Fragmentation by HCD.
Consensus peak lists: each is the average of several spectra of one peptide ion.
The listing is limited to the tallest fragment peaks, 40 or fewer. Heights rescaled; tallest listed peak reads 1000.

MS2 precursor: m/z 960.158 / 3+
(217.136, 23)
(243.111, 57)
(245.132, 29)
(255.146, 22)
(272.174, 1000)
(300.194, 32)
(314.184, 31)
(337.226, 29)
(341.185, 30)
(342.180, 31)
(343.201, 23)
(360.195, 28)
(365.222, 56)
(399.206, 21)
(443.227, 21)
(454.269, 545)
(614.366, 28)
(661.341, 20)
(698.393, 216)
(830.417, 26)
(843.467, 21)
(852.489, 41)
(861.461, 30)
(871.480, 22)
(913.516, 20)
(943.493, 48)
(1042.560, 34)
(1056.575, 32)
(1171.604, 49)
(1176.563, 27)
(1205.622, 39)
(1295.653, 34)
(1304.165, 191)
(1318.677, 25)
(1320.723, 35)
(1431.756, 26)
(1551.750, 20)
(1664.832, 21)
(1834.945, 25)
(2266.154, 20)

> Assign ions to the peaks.
272.174: y2
614.366: y5
913.516: y8
1042.560: y9
1205.622: y10
243.111: b3
342.180: b4
443.227: b5
943.493: b10
1056.575: b11
1171.604: b12
1318.677: b13
1431.756: b14
1304.165: b24 2+
255.146: y2-NH3
1295.653: b24-NH3 2+
314.184: a4
343.201: int. KVD

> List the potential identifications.
GANVTSDKGIIDFLNQYEEAVKVDPR
P(correct): 99%
Next best: none

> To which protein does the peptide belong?
Periplasmic beta-glucosidase (bglX, P33363), residues 461 to 486.

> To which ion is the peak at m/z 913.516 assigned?
The signal at m/z 913.516 corresponds to y8, namely the last 8 residues (EAVKVDPR), charge 1+.